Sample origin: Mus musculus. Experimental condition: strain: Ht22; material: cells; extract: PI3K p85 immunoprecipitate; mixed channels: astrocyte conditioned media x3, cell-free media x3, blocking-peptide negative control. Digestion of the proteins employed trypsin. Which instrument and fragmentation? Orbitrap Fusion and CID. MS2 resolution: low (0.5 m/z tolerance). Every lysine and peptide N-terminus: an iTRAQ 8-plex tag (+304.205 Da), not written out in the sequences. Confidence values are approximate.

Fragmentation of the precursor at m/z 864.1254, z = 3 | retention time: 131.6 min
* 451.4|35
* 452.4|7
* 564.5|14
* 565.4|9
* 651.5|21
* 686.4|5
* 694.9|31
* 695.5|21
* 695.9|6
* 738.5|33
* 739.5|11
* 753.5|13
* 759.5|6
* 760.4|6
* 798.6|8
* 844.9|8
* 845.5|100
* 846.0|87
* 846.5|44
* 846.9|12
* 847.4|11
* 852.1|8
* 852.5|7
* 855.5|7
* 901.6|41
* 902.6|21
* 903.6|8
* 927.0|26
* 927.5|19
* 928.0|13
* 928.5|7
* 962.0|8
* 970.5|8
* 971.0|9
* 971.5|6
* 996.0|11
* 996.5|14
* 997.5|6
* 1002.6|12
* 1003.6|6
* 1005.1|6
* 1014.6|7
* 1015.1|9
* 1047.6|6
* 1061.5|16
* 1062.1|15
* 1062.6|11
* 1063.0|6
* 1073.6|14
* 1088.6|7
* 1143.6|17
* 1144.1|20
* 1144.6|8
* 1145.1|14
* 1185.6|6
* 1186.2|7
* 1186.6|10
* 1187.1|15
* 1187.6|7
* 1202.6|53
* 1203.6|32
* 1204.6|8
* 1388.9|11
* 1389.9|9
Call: TATGYGFAEPYNLYSSLK 99%
PTMs: only the fixed ones | Molecular formula: C106[13C]14H180N26[15N]2O35 | Theoretical neutral mass: 2589.3576 Da | Precursor error: -1.3 ppm | Backbone bonds with an ion: 11 of 17
Identified fragments:
- 451.4: y1
- 564.5: y2
- 651.5: y3
- 738.5: y4
- 901.6: y5
- 1014.6: y6
- 1388.9: y9
- 694.9: y9 2+
- 759.5: y10 2+
- 798.6: b5
- 855.5: b6
- 1002.6: b7
- 1073.6: b8
- 1202.6: b9
- 845.5: b13 2+
- 927.0: b14 2+
- 970.5: b15 2+
- 1005.1: b16-H2O 2+
- 1061.5: b17-H2O 2+
- 452.4: y1 M+1
- 739.5: y4 M+1
- 902.6: y5 M+1
- 1003.6: b7 M+1
- 1203.6: b9 M+1
- 1389.9: y9 M+1